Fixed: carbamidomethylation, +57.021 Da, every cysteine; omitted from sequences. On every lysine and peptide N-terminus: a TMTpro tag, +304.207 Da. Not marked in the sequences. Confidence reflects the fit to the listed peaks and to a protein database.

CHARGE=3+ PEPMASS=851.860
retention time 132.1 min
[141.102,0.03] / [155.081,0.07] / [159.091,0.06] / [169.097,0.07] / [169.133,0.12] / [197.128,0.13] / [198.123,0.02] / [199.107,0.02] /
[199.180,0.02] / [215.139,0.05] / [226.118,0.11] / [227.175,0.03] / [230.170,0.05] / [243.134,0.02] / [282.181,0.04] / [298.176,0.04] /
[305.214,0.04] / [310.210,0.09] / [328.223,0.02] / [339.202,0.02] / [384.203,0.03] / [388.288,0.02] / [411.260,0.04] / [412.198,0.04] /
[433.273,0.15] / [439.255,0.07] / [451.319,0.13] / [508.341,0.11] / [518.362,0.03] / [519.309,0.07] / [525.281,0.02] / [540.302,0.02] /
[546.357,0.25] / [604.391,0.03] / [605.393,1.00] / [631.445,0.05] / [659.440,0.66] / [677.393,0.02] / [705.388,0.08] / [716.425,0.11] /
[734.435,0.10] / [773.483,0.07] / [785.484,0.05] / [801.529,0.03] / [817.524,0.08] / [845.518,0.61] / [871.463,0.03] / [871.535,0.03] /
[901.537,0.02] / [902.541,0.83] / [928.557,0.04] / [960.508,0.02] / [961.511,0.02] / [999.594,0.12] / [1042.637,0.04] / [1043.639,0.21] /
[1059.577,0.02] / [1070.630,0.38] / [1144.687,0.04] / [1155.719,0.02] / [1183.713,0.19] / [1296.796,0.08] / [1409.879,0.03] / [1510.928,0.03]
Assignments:
451.319	y1
508.341	y2
605.393	y3
734.435	y4
1043.639	y7
1144.687	y8
433.273	b1
546.357	b2
659.440	b3
845.518	b4
902.541	b5
999.594	b6
1070.630	b7
1183.713	b8
1296.796	b9
1409.879	b10
1510.928	b11
716.425	y4-H2O
518.362	a2
631.445	a3
817.524	a4
1042.637	a7
1155.719	a8
141.102	internal PA-CO
155.081	internal GP
169.097	internal PA
169.133	internal PV-CO
197.128	internal PV
199.107	internal TP
199.180	internal LL-CO
215.139	internal IT
226.118	internal GPA
227.175	internal LL
243.134	internal LE
282.181	internal PAL
298.176	internal TPV
310.210	internal PVL
328.223	internal LIT
339.202	internal GPAL
411.260	internal ITPV
412.198	internal WGPA
439.255	internal PVLE
159.091	imm(W)
305.214	tag ion
Call: QLLWGPALLITPVLEPGK
Match confidence: very strong
Formula: C110[13C]14H203N23[15N]4O29
Calculated monoisotopic mass: 2552.5591 Da
Share of listed intensity explained: 90%
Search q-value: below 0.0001
From protein: Lysosomal alpha-glucosidase (Gaa, P70699)
Position in protein: 743-760
Species: Mus musculus
Observed mass: 2552.558 Da
Order taken from the database: P12-L14

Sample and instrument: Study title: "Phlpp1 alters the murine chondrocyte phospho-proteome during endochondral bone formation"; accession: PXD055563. The sample was prepared from Mus musculus. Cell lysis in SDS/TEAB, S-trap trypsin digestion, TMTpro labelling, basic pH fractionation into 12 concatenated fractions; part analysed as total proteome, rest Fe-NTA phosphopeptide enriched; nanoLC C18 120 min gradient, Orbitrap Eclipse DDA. Experimental condition: material: chondrocytes; extract: total protein (unenriched); fraction: 05. Cleaved with trypsin.